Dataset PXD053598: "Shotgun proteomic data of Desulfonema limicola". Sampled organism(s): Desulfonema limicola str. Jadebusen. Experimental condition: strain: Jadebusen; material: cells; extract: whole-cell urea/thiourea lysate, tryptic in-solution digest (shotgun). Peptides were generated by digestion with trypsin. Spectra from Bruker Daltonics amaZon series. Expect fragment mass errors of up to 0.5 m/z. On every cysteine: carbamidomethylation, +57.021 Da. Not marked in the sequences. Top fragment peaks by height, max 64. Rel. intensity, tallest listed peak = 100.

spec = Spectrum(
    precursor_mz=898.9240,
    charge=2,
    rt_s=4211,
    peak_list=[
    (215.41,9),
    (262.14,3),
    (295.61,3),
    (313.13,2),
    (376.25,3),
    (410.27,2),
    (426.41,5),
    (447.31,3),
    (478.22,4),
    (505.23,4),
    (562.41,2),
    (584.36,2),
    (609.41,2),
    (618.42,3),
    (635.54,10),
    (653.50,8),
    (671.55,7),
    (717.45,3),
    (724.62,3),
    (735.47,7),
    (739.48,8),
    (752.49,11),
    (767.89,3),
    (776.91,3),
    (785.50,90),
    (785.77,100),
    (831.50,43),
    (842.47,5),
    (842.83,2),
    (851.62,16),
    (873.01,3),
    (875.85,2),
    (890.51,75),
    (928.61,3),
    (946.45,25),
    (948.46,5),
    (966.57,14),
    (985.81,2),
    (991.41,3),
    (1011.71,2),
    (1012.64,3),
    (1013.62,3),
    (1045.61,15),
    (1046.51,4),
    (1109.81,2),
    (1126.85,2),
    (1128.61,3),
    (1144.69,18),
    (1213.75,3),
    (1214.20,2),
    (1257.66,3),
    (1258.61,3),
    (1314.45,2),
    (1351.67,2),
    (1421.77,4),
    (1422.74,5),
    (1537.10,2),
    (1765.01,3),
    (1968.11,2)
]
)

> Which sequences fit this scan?
NLPQSIVVDCSHANSR (prob. 98%)

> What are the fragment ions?
y2 +SR	262.14
y3 +N	376.25
y4 +A	447.31
y5 +H	584.36
y6 +S	671.55
y7 +C	831.50
y8 +D	946.45
y9 +V	1045.61
y10 +V	1144.69
y11 +I	1257.66
y14²⁺ +PQS	785.77
b6	653.50
b7 +V	752.49
b8 +V	851.62
b9 +D	966.57
b11 +CS	1213.75
b13 +HA	1421.77
y8-H2O	928.61
b6-H2O	635.54
b7-NH3	735.47
a7	724.62
y9 M+1	1046.51
y11 M+1	1258.61
b13 M+1	1422.74

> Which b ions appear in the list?
b6, b7, b8, b9, b11 and b13.

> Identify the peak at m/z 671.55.
For m/z 671.55, the assignment is y6: the last 6 residues (SHANSR), charge 1+.

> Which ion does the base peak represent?
m/z 785.77 corresponds to y14²⁺, i.e. the last 14 residues (PQSIVVDCSHANSR), charge 2+.

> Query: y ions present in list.
y2, y3, y4, y5, y6, y7, y8, y9, y10, y11 and y14.